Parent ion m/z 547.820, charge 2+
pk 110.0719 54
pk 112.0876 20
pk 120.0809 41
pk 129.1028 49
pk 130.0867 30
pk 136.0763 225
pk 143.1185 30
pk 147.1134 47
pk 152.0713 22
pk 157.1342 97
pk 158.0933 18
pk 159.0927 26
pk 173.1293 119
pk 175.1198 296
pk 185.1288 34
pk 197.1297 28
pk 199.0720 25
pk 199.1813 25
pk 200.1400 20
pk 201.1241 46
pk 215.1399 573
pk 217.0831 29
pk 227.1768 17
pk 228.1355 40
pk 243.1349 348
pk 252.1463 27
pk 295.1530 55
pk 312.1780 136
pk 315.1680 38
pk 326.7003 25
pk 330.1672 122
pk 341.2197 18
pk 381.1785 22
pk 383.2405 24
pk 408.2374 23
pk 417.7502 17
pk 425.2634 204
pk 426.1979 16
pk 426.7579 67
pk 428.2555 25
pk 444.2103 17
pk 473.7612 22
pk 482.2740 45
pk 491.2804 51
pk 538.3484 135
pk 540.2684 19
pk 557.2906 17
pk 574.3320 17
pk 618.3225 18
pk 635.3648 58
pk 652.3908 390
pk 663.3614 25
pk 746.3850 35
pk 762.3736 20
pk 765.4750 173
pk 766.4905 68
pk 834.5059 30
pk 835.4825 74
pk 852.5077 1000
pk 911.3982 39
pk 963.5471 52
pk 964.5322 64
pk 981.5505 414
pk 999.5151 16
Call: IESLNLLHR
Probability: 0.99
Also possible: n/a
Mods: none
Elemental formula: C48H83N15O14
Monoisotopic mass: 1093.6244 Da
Intensity explained: 83%
Bonds covered: 8 of 8
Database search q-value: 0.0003
Measured neutral mass: 1093.625 Da
Assignments:
pk 110.0719 54 imm(H)
pk 112.0876 20 imm(R-NH3)
pk 120.0809 41 ?
pk 129.1028 49 ?
pk 130.0867 30 ?
pk 136.0763 225 ?
pk 143.1185 30 ?
pk 147.1134 47 ?
pk 152.0713 22 ?
pk 157.1342 97 ?
pk 158.0933 18 y(1)-NH3
pk 159.0927 26 ?
pk 173.1293 119 internal SL-CO
pk 175.1198 296 y(1)
pk 185.1288 34 ?
pk 197.1297 28 ?
pk 199.0720 25 internal ES-H2O
pk 199.1813 25 internal LL-CO
pk 200.1400 20 internal LN-CO
pk 201.1241 46 internal SL
pk 215.1399 573 a(2)
pk 217.0831 29 internal ES
pk 227.1768 17 internal LL
pk 228.1355 40 internal LN
pk 243.1349 348 b(2)
pk 252.1463 27 ?
pk 295.1530 55 y(2)-NH3
pk 312.1780 136 y(2)
pk 315.1680 38 internal SLN
pk 326.7003 25 y(5) 2+
pk 330.1672 122 b(3)
pk 341.2197 18 internal LNL
pk 381.1785 22 ?
pk 383.2405 24 y(6) 2+
pk 408.2374 23 y(3)-NH3
pk 417.7502 17 y(7)-H2O 2+
pk 425.2634 204 y(3)
pk 426.1979 16 ?
pk 426.7579 67 y(7) 2+
pk 428.2555 25 ?
pk 444.2103 17 internal ESLN
pk 473.7612 22 ?
pk 482.2740 45 y(8)-H2O 2+
pk 491.2804 51 y(8) 2+
pk 538.3484 135 y(4)
pk 540.2684 19 b(5)-NH3
pk 557.2906 17 b(5)
pk 574.3320 17 ?
pk 618.3225 18 ?
pk 635.3648 58 y(5)-NH3
pk 652.3908 390 y(5)
pk 663.3614 25 ?
pk 746.3850 35 ?
pk 762.3736 20 ?
pk 765.4750 173 y(6)
pk 766.4905 68 ?
pk 834.5059 30 ?
pk 835.4825 74 y(7)-NH3
pk 852.5077 1000 y(7)
pk 911.3982 39 ?
pk 963.5471 52 y(8)-H2O
pk 964.5322 64 y(8)-NH3
pk 981.5505 414 y(8)
pk 999.5151 16 ?

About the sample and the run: Protease used: trypsin. MS/MS fragmentation: HCD.